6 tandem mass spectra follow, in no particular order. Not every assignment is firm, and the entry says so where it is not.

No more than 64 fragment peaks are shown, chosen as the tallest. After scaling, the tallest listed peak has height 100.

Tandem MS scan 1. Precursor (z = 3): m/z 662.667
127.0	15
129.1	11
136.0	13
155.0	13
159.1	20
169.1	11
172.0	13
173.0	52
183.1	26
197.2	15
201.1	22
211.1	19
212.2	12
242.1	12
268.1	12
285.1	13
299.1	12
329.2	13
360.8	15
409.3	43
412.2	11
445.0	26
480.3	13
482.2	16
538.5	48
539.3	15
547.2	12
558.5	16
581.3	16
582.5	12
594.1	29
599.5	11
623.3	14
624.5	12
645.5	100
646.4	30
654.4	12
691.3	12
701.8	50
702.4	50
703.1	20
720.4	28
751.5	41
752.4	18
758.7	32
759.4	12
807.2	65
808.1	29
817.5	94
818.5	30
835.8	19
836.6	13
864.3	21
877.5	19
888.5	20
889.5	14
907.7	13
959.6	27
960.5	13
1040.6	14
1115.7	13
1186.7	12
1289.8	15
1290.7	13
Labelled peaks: 482.2 -> y4 | 581.3 -> y5 +V | 751.5 -> y7 +GI | 888.5 -> y8 +H | 445.0 -> y8++ | 959.6 -> y9 +A | 480.3 -> y9++ | 1115.7 -> y11 +GV | 558.5 -> y11++ | 1186.7 -> y12 +A | 594.1 -> y12++ | 1289.8 -> y13 +C | 645.5 -> y13++ | 701.8 -> y14++ +L | 758.7 -> y15++ +L | 807.2 -> y16++ +P | 538.5 -> y16+++ | 835.8 -> y17++ +G | 864.3 -> y18++ +G | 907.7 -> y19++ +S | 173.0 -> b2 +GD | 155.0 -> b2-H2O | 299.1 -> b4-H2O | 242.1 -> b3-H2O or y4++ | 136.0 -> immonium Y | 752.4 -> y7 M+1 | 889.5 -> y8 M+1 | 960.5 -> y9 M+1 | 1290.7 -> y13 M+1
Proposed peptide: GDSGGPLLCAGVAHGIVSYGR
Posterior probability: 99%
Bonds covered: 14 of 20
Observed mass: 1984.979 Da
Residues the ladder does not order: G1-D2, G11-V12, G15-I16, S18-R21

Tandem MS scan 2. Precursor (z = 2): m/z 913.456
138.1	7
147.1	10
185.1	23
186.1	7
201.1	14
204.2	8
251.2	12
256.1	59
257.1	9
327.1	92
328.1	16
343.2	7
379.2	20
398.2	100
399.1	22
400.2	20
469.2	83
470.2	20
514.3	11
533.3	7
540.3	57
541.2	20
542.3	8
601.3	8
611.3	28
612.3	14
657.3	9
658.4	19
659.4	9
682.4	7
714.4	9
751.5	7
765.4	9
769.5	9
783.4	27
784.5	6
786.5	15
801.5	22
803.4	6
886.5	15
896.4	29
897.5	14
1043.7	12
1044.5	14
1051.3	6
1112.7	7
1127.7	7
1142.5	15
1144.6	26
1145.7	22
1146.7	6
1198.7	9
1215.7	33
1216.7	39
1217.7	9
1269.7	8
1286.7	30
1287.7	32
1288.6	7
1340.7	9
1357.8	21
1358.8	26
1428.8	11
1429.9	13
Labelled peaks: 147.1 -> y1 +K | 343.2 -> y3 +PV | 400.2 -> y4 +G | 514.3 -> y5 +N | 601.3 -> y6 +S | 658.4 -> y7 +G | 786.5 -> y8 +Q | 1144.6 -> y11 +TEQ | 1215.7 -> y12 +A | 1286.7 -> y13 +A | 1357.8 -> y14 +A | 1428.8 -> y15 +A | 185.1 -> b2 +[Acetyl]-AA | 256.1 -> b3 +A | 327.1 -> b4 +A | 398.2 -> b5 +A | 469.2 -> b6 +A | 540.3 -> b7 +A | 611.3 -> b8 +A | 682.4 -> b9 +A | 783.4 -> b10 +T | 769.5 -> y8-NH3 | 896.4 -> y9-H2O | 1340.7 -> y14-NH3 | 765.4 -> b10-H2O | 399.1 -> b5 M+1 | 470.2 -> b6 M+1 | 541.2 -> b7 M+1 | 612.3 -> b8 M+1 | 659.4 -> y7 M+1 | 784.5 -> b10 M+1 | 1145.7 -> y11 M+1
Proposed peptide: [Acetyl]-AAAAAAAAATEQQGSNGPVK
Posterior probability: 99%
Bonds covered: 16 of 19
Observed mass: 1824.897 Da
Residues the ladder does not order: A1-A2, E11-Q12, P18-V19

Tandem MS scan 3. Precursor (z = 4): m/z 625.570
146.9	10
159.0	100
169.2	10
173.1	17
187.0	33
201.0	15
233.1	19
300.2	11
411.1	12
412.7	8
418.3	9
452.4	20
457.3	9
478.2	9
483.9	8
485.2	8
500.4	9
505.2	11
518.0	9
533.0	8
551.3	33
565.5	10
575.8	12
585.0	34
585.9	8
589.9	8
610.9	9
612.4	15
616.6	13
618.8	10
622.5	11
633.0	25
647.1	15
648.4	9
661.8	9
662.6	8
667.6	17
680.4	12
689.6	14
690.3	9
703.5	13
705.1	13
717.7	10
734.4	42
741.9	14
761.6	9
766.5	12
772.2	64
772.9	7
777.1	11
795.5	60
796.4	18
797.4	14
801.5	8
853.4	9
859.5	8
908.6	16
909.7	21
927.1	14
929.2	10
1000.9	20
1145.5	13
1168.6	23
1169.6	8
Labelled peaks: 452.4 -> y4 | 551.3 -> y5 +V | 680.4 -> y6 +E | 795.5 -> y7 +D | 908.6 -> y8 +I | 1168.6 -> y10 +PY | 585.0 -> y10++ | 741.9 -> y13++ +KGQ | 777.1 -> y14++ +A | 927.1 -> y16++ +HY | 1000.9 -> y17++ +F | 667.6 -> y17+++ | 734.4 -> y19+++ +SI | 772.2 -> y20+++ +I | 187.0 -> b2 +DA | 300.2 -> b3 +I | 500.4 -> b5 +SI | 853.4 -> b15++ | 766.5 -> b7-H2O | 159.0 -> a2 | 1169.6 -> y10 M+1
Proposed peptide: DAISIFHYAKGQPYIDEVGTFK
Posterior probability: 99%
Bonds covered: 12 of 21
Observed mass: 2498.251 Da
Residues the ladder does not order: D1-A2, S4-I5, H7-Y8, K10-Q12, P13-Y14, G19-K22

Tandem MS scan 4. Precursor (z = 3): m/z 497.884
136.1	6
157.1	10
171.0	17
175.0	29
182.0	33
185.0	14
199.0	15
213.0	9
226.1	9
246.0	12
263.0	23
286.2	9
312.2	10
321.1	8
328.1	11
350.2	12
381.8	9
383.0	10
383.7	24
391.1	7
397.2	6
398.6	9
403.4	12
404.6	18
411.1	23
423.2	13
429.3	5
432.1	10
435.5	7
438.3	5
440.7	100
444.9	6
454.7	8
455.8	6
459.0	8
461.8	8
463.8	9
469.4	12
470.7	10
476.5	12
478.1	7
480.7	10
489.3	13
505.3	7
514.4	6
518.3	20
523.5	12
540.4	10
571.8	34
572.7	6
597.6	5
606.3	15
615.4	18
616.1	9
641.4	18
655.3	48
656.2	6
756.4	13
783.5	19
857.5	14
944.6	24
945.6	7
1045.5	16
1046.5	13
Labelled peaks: 175.0 -> y1 +R | 312.2 -> y2 +H | 411.1 -> y3 +V | 540.4 -> y4 +E | 641.4 -> y5 +T | 321.1 -> y5++ | 756.4 -> y6 +D | 857.5 -> y7 +T | 944.6 -> y8 +S | 1045.5 -> y9 +T | 523.5 -> y9++ | 571.8 -> y10++ +P | 381.8 -> y10+++ | 615.4 -> y11++ +S | 263.0 -> b2 +DM[Oxidation] | 350.2 -> b3 +S | 514.4 -> y9-H2O++ | 157.1 -> y1-H2O or y2++ | 945.6 -> y8 M+1 | 1046.5 -> y9 M+1
Proposed peptide: DM[Oxidation]SPTSTDTEVHR
Posterior probability: 99%
Bonds covered: 11 of 12
Observed mass: 1490.630 Da
Residues the ladder does not order: D1-M2

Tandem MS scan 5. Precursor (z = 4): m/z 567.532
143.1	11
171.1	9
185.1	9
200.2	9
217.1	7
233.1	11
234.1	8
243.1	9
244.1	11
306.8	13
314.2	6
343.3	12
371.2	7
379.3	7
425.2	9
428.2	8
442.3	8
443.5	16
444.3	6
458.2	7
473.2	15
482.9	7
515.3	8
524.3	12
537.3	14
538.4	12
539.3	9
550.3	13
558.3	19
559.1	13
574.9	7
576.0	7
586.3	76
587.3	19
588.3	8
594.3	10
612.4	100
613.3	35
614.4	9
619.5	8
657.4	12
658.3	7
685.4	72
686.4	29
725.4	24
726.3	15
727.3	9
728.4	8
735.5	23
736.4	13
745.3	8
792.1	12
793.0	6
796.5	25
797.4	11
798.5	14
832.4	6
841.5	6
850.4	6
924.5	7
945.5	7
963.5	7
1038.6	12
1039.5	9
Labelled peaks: 371.2 -> y3 +HSK | 428.2 -> y4 +G | 515.3 -> y5 +S | 612.4 -> y6 +P | 306.8 -> y6++ | 725.4 -> y7 +L | 796.5 -> y8 +A | 924.5 -> y9 +Q | 1038.6 -> y10 +N | 619.5 -> y12++ +AQ | 735.5 -> y14++ +CE | 792.1 -> y15++ +I | 841.5 -> y16++ +V | 244.1 -> b2 +KD | 473.2 -> b5 +DGG | 586.3 -> b6 +I | 685.4 -> b7 +V | 343.3 -> b7++ | 798.5 -> b8 +I | 217.1 -> y2-NH3 | 594.3 -> y6-H2O | 574.9 -> y11-H2O++ | 832.4 -> y16-H2O++ | 558.3 -> a6 | 657.4 -> a7 | 587.3 -> b6 M+1 | 613.3 -> y6 M+1 | 686.4 -> b7 M+1 | 726.3 -> y7 M+1 | 797.4 -> y8 M+1 | 1039.5 -> y10 M+1
Proposed peptide: KDDGGIVICEAQNQALPSGHSK
Posterior probability: 99%
Bonds covered: 14 of 21
Observed mass: 2266.099 Da
Residues the ladder does not order: K1-D2, D3-G5, C9-E10, A11-Q12, H20-K22

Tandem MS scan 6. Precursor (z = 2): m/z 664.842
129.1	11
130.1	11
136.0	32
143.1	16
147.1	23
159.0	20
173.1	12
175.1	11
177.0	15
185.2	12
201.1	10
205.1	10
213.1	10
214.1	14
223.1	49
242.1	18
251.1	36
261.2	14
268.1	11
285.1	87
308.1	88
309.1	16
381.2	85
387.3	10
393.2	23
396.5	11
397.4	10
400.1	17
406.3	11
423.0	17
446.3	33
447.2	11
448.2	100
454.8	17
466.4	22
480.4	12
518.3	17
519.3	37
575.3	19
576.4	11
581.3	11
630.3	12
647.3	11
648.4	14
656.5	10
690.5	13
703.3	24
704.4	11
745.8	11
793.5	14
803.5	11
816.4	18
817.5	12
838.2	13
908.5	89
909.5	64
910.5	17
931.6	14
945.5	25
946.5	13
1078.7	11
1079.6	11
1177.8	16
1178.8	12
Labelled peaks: 147.1 -> y1 +K | 406.3 -> y4 +TSA | 648.4 -> y6 +IE | 908.5 -> y8 +PY | 454.8 -> y8++ | 1078.7 -> y10 +GI | 251.1 -> b2 +SY | 308.1 -> b3 +G | 518.3 -> b5 +IP | 129.1 -> y1-H2O | 201.1 -> y2-NH3 | 630.3 -> y6-H2O | 223.1 -> a2 | 393.2 -> a4 | 136.0 -> immonium Y | 909.5 -> y8 M+1
Proposed peptide: SYGIPYIETSAK
Posterior probability: 80%
Competing matches: something unlisted, 20%
Observed mass: 1327.669 Da

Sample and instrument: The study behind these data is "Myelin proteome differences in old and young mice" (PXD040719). This sample is of Mus musculus origin. The digestion used trypsin. Acquired on Orbitrap Fusion Lumos with HCD. Fragment m/z values are accurate only to about 0.5.